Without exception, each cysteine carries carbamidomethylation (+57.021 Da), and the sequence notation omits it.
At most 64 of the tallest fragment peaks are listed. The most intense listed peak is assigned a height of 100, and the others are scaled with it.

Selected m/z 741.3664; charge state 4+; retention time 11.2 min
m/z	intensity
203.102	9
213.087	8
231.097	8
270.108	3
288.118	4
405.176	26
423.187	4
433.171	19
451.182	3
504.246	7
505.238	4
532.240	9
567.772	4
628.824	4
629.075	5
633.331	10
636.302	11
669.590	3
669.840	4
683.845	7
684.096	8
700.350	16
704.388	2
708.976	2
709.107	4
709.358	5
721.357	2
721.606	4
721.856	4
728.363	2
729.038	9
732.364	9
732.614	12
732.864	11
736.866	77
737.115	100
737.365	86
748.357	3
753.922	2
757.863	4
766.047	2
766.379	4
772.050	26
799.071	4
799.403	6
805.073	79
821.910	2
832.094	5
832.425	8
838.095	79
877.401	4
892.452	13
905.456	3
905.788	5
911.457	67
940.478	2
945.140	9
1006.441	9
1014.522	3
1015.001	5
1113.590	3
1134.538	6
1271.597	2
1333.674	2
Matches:
* ETGYVVERPSTTKDKHKEEDKNSER	0.99
Modifications: none
Molecular formula: C123H200N38O47
Error: -2.1 ppm
Matched intensity: 84%
Protein match: Bcl-2-associated transcription factor 1 (BCLAF1, Q9NYF8)
Position in protein: 463-487
Taxon: Homo sapiens
Order not shown by the fragments: P9-T12, N22-R25
Fragment annotation:
203.102	9	a2
213.087	8	b2-18
231.097	8	b2
270.108	3	b3-18
288.118	4	b3
405.176	26	unknown
423.187	4	a4
433.171	19	b4-18
451.182	3	b4
504.246	7	unknown
505.238	4	y4
532.240	9	b5-18
567.772	4	y9^2+
628.824	4	unknown
629.075	5	unknown
633.331	10	y5
636.302	11	y10^2+
669.590	3	y22^4+
669.840	4	y22^4+ isotope
683.845	7	y23^4+
684.096	8	y23^4+ isotope
700.350	16	y11^2+
704.388	2	unknown
708.976	2	unknown
709.107	4	y24^4+
709.358	5	y24^4+ isotope
721.357	2	unknown
721.606	4	unknown
721.856	4	unknown
728.363	2	unknown
729.038	9	y18^3+
732.364	9	unknown
732.614	12	unknown
732.864	11	unknown
736.866	77	prec-18^4+
737.115	100	prec-17^4+
737.365	86	prec-17^4+ isotope
748.357	3	y6
753.922	2	unknown
757.863	4	y12^2+
766.047	2	unknown
766.379	4	unknown
772.050	26	y19^3+
799.071	4	unknown
799.403	6	unknown
805.073	79	y20^3+
821.910	2	y13^2+
832.094	5	unknown
832.425	8	unknown
838.095	79	y21^3+
877.401	4	y7
892.452	13	y22^3+
905.456	3	unknown
905.788	5	unknown
911.457	67	y23^3+
940.478	2	unknown
945.140	9	y24^3+
1006.441	9	y8
1014.522	3	unknown
1015.001	5	y17^2+
1113.590	3	unknown
1134.538	6	y9
1271.597	2	y10
1333.674	2	unknown

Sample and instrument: Sample organism: Homo sapiens. The sample: strain: HEK293T; material: cells; treatment: control immunoprecipitation. Peptides were generated by digestion with trypsin. The data were collected using HCD fragmentation.